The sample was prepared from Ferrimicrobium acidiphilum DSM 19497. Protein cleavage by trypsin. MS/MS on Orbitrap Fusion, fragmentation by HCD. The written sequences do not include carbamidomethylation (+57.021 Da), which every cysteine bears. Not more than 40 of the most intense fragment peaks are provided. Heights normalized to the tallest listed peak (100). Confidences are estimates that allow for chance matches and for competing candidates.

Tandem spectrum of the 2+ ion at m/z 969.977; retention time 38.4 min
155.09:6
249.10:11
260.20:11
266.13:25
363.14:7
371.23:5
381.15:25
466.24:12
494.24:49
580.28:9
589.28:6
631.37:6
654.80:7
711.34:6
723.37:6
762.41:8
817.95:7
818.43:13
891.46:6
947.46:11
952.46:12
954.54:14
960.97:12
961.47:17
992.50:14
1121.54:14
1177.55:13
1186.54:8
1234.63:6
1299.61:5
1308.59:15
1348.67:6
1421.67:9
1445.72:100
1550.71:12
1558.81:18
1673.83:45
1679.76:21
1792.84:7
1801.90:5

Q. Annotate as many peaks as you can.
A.
260.20 y2
631.37 y5
762.41 y6
891.46 y7
992.50 y8
1121.54 y9
1234.63 y10
1348.67 y11
1445.72 y12
723.37 y12^2
1558.81 y13
1673.83 y14
1801.90 y15
266.13 b2
381.15 b3
494.24 b4
818.43 b7
947.46 b8
1177.55 b10
589.28 b10^2
1308.59 b11
654.80 b11^2
1421.67 b12
711.34 b12^2
1550.71 b13
1679.76 b14
1792.84 b15
371.23 y3-18
249.10 b2-17
363.14 b3-18
580.28 b10-18^2
466.24 a4
960.97 parent-18^2
961.47 parent-17^2

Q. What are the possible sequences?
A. {"HQDLPNLETEMLEEIK": "99%"}